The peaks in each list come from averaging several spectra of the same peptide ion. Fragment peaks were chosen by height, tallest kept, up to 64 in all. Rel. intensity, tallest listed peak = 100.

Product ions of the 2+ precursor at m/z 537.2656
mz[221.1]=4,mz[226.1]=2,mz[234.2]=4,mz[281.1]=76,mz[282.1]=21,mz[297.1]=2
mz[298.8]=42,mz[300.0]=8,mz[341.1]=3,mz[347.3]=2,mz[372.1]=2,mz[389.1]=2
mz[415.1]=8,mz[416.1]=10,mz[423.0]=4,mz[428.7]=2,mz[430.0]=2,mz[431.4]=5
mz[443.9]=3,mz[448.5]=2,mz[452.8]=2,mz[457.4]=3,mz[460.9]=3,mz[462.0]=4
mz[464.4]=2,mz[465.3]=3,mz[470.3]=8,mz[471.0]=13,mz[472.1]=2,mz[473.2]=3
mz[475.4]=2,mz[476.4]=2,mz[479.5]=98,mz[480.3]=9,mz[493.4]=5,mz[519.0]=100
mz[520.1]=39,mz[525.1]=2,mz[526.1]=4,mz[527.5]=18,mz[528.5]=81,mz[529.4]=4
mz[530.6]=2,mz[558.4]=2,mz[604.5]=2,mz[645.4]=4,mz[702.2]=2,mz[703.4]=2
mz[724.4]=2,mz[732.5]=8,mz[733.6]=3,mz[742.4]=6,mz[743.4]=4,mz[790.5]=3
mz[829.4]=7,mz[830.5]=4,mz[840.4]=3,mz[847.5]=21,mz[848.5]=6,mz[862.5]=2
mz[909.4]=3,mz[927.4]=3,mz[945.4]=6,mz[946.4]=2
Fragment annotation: 234.2 y2; 347.3 y3; 702.2 y6; 945.4 y9; 840.4 b8; 790.5 y8-H3PO4; 847.5 y9-H3PO4; 742.4 b8-H3PO4; 829.4 b9-H3PO4; 909.4 b9-H2O; 528.5 precursor-H2O++; 830.5 b9-H3PO4 13C; 848.5 y9-H3PO4 13C; 946.4 y9 13C
Peptide: KGSVS[Phospho]STISK - low; KGSVSS[Phospho]TISK - very low; KGSVSST[Phospho]ISK - very low
The fragments leave the site open.

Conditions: The biological source of the sample is Plasmodium falciparum. Precursor fragmentation: CID. Fragment tolerance: 0.5 m/z.